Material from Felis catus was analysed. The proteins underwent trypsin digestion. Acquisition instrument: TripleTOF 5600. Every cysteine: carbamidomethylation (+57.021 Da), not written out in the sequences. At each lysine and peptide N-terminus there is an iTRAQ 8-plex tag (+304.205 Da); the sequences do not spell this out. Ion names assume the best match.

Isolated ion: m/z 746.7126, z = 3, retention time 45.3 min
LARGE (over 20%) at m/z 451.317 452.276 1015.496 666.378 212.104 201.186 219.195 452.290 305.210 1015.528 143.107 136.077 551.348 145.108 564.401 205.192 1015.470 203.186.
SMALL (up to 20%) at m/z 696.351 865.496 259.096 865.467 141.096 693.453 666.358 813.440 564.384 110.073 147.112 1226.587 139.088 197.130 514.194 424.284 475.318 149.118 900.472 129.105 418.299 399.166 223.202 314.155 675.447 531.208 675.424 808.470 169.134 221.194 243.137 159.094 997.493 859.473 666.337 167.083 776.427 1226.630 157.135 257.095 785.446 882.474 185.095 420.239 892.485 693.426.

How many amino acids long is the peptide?
14 residues in total.

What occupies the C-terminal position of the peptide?
That is lysine (K).

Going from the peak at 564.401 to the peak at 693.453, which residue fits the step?
Gap of 129.052 observed, consistent with residue mass 129.043 for glutamate (E).

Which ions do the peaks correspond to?
ion	m/z
whole tag	305.210
a1	424.284
y1	451.317
b1	452.276
b2	551.348
y2	564.401
b3	666.378
y3-H2O	675.424
y3	693.453
a4	785.446
y4	808.470
b4	813.440
y5	865.496
b5-H2O	882.474
b5	900.472
b6-H2O	997.493
b6	1015.496
b8	1226.587

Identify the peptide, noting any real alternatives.
* FVDFSDPNFGDELK (0.90)

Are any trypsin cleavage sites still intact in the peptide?
Missed cleavages: none.

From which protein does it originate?
Transformation/transcription domain associated protein (TRRAP, A0ABI7WBC1), residues 1762 to 1775.

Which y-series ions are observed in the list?
y1, y2, y3, y4 and y5.

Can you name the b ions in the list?
b1, b2, b3, b4, b5, b6 and b8.